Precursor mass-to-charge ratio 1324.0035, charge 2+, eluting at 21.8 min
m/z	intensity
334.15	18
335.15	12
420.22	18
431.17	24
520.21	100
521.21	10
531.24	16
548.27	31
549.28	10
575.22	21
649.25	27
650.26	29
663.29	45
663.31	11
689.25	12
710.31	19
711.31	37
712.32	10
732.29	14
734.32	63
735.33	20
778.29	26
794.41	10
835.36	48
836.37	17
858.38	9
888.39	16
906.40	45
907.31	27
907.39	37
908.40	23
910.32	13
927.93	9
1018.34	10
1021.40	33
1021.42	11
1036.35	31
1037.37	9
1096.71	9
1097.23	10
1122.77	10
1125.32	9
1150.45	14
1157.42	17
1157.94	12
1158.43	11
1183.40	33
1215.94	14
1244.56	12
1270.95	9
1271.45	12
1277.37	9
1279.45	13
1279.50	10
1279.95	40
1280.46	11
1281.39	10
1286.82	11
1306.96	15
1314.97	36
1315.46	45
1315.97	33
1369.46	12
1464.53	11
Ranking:
* QQYQDATADEQGEFEEEEGEDEA, probability 0.99
Modifications: none | Precursor error: -2.9 ppm | Explained intensity: 55% | Measured neutral mass: 2645.992 Da
Identified fragments:
334.15	18	y3
335.15	12	?
420.22	18	b3
431.17	24	?
520.21	100	y5
521.21	10	y5 isotope
531.24	16	b4-NH3
548.27	31	b4
549.28	10	b4 isotope
575.22	21	?
649.25	27	y6
650.26	29	?
663.29	45	b5
663.31	11	?
689.25	12	?
710.31	19	?
711.31	37	?
712.32	10	?
732.29	14	?
734.32	63	b6
735.33	20	b6 isotope
778.29	26	y7
794.41	10	?
835.36	48	b7
836.37	17	b7 isotope
858.38	9	?
888.39	16	b8-H2O
906.40	45	b8
907.31	27	y8
907.39	37	?
908.40	23	?
910.32	13	?
927.93	9	?
1018.34	10	y9-H2O
1021.40	33	b9
1021.42	11	?
1036.35	31	y9
1037.37	9	y9 isotope
1096.71	9	?
1097.23	10	?
1122.77	10	?
1125.32	9	?
1150.45	14	b10
1157.42	17	?
1157.94	12	?
1158.43	11	?
1183.40	33	y10
1215.94	14	?
1244.56	12	?
1270.95	9	?
1271.45	12	?
1277.37	9	?
1279.45	13	?
1279.50	10	?
1279.95	40	?
1280.46	11	?
1281.39	10	?
1286.82	11	?
1306.96	15	?
1314.97	36	?
1315.46	45	precursor-H2O++
1315.97	33	?
1369.46	12	y12
1464.53	11	b13

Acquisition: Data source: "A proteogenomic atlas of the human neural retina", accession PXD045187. Species sampled: Homo sapiens. Sample conditions: material: neural retina; clinical group: healthy (no visual impairment). For digestion, chymotrypsin was used. The spectra were recorded on timsTOF Pro 2. Fragment masses are of low resolution, good to about 0.5 m/z.